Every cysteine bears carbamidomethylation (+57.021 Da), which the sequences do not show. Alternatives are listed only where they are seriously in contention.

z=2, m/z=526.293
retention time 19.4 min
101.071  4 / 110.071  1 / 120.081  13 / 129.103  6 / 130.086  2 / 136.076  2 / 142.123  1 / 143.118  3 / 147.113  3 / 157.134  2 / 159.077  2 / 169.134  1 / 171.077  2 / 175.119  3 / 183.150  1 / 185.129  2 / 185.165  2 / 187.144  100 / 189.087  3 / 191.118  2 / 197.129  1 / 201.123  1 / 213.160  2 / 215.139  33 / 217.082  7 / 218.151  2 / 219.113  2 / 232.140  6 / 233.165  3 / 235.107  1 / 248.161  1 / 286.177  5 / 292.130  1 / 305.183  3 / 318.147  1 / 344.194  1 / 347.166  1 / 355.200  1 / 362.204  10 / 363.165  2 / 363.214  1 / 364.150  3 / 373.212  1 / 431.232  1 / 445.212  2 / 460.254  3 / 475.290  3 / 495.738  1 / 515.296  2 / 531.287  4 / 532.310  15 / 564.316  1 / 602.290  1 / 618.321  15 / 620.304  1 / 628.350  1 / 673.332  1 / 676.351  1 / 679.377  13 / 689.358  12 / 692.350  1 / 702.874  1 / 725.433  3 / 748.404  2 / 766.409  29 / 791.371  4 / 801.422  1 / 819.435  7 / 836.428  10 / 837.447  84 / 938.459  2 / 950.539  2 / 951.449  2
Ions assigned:
y1+	147.113
y2+	218.151
y3+	305.183
y4+	362.204
y5+	475.290
y6+	532.310
y7+	679.377
y8+	766.409
y9+	837.447
y10+	950.539
b2+	215.139
b3+	286.177
b4+	373.212
y1-H2O+	129.103
y1-NH3+	130.086
y2-NH3+	201.123
y4-H2O+	344.194
y8-H2O+	748.404
y9-H2O+	819.435
b2-H2O+	197.129
b4-H2O+	355.200
a2+	187.144
internal LA-CO	157.134
internal AS	159.077
internal LA	185.129
internal SF	235.107
internal SFG	292.130
internal ASFG	363.165
imm F	120.081
Match: TLASFGIGSAK
Estimated probability: 99%
Other possibilities: n/a
Chemical formula: C47H78N12O15 | Calculated monoisotopic mass: 1050.5710 Da | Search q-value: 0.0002 | From protein: SpoOM-related protein (VC_0039, Q9KVV0) | Stretches of unproven order: none
Apparently also in the isolation window: TDFASALDGR [z=2] - y1+ 175.119, b2+ 217.082, y2+ 232.140, y3+ 347.166, b3+ 364.150, y4+ 460.254, y5+ 531.287, y6+ 618.321, y7+ 689.358, y8+ 836.428, y9+ 951.449

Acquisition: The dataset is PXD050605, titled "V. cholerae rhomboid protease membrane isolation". Sample: Vibrio cholerae O1 biovar El Tor str. N16961. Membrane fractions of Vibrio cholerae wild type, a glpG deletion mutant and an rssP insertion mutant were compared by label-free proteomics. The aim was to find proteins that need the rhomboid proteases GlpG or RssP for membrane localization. Experimental condition: strain: N16961; material: membrane fraction; fraction: gel band 10. Digestion of the proteins employed trypsin. The instrument used was Orbitrap Fusion Lumos.